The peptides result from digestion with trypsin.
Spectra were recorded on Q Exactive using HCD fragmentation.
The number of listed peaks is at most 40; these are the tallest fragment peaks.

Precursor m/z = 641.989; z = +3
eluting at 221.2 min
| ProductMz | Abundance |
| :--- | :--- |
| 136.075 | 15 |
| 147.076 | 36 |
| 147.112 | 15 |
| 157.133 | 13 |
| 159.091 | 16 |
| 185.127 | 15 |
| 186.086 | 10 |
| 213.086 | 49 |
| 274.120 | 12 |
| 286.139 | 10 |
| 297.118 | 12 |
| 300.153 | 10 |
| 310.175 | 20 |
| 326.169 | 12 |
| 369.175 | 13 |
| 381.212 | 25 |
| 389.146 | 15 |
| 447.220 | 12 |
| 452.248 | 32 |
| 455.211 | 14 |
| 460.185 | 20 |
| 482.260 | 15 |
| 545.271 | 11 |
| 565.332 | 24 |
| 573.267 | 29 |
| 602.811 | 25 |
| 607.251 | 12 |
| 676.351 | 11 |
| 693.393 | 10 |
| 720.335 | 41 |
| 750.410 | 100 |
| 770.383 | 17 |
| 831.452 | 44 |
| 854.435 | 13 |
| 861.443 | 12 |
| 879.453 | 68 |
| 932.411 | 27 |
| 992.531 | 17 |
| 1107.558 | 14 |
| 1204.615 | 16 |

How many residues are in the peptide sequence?
Peptide length = 17 residues.

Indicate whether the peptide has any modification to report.
Yes, this peptide carries carbamidomethylation on C4.

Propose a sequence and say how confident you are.
LADC(cam)IFPDIEGQLAAYK (prob. 99%)

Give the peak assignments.
- immonium Y, 136.08
- y2-NH3++, 147.08
- y1, 147.11
- a2, 157.13
- b2, 185.13
- int(GQ), 186.09
- int(PD), 213.09
- int(C(cam)I), 274.12
- b3, 300.15
- y2, 310.18
- int(PDI), 326.17
- y3, 381.21
- int(DC(cam)I), 389.15
- y4, 452.25
- int(PDIE), 455.21
- b4, 460.19
- a5, 545.27
- y5, 565.33
- b5, 573.27
- y11++, 602.81
- y12++, 676.35
- y6, 693.39
- b6, 720.34
- y7, 750.41
- y8-H2O, 861.44
- y8, 879.45
- b8, 932.41
- y9, 992.53
- y10, 1107.56
- y11, 1204.62

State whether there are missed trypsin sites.
Zero missed sites.

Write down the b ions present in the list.
b2, b3, b4, b5, b6 and b8.

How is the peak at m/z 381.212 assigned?
Ion y3 is the peak at m/z 381.212: the last 3 residues (AYK), charge 1+.

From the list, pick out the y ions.
y1, y2, y3, y4, y5, y6, y7, y8, y9, y10, y11 and y12.